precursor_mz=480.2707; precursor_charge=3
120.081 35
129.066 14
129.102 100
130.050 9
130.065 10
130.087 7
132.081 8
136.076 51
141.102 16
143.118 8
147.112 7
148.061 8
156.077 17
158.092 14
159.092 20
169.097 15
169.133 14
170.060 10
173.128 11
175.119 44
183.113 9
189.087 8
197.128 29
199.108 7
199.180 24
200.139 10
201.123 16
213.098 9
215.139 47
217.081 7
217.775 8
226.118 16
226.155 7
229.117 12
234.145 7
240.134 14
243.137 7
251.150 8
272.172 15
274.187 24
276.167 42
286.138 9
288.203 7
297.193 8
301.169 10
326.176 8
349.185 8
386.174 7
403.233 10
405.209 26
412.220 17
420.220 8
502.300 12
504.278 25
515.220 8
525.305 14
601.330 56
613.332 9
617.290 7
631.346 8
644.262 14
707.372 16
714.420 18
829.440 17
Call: EIAPAKDLPVETR (confidence 0.45); else ELAPAKDLPVETR (confidence 0.45)
Leucine and isoleucine cannot be told apart here.
Precursor neutral mass: 1437.790 Da
Ion assignments for the leading candidate:
ion	m/z
y1-NH3	158.092
y1	175.119
a2	215.139
int. APA	240.134
b2	243.137
y2	276.167
int. PAK	297.193
y5++	301.169
y3	405.209
int. PAKD	412.220
y4	504.278
int. PAKDL	525.305
y5	601.330
b7-H2O	707.372
y6	714.420
y7	829.440

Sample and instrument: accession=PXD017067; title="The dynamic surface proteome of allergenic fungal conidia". The proteins had been digested by trypsin. Instrument for these spectra: Q Exactive.